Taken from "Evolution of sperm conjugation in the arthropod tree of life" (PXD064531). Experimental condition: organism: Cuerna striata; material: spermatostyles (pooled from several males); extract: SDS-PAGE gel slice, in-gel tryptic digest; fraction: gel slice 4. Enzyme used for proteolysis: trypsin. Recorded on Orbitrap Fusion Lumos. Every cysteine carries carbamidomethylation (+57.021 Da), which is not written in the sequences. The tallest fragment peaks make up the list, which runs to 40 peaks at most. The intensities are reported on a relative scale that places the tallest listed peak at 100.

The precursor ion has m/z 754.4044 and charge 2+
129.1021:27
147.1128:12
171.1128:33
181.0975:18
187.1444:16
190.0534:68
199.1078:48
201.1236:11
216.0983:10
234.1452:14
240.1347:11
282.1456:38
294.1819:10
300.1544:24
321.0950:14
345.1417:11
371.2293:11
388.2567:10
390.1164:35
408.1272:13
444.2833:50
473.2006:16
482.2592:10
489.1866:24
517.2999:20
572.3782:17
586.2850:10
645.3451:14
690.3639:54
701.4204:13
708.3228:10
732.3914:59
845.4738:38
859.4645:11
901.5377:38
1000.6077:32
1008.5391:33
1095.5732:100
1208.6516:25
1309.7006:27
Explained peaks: 1095.5732 (y9+) | 732.3914 (y6+) | 199.1078 (b2+) | 282.1456 (b3-H2O+) | 845.4738 (y7+) | 1008.5391 (y8+) | 171.1128 (a2+) | 1309.7006 (y11+) | 129.1021 (y1-H2O+) | 1208.6516 (y10+) | 300.1544 (b3+) | 517.2999 (y4+) | 181.0975 (b2-H2O+) | 473.2006 (internal SQEQ) | 147.1128 (y1+) | 371.2293 (y3-NH3+) | 345.1417 (internal SQE) | 201.1236 (internal IS) | 216.0983 (internal SQ) | 388.2567 (y3+) | 482.2592 (b5-H2O+)
Match: TPTISYISQEQIK (high, 99%)
Mods: none | Chemical formula: C67H110N16O23 | Monoisotopic mass: 1506.7930 Da | Error: +0.8 ppm | Bonds covered: 9 of 12 | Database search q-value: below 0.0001 | Protein: Ig-like domain-containing protein (g.35559, A0A1B6GQY3) | Precursor neutral mass: 1506.794 Da | Residues the ladder does not order: T1-P2, S8-Q9, Q11-I12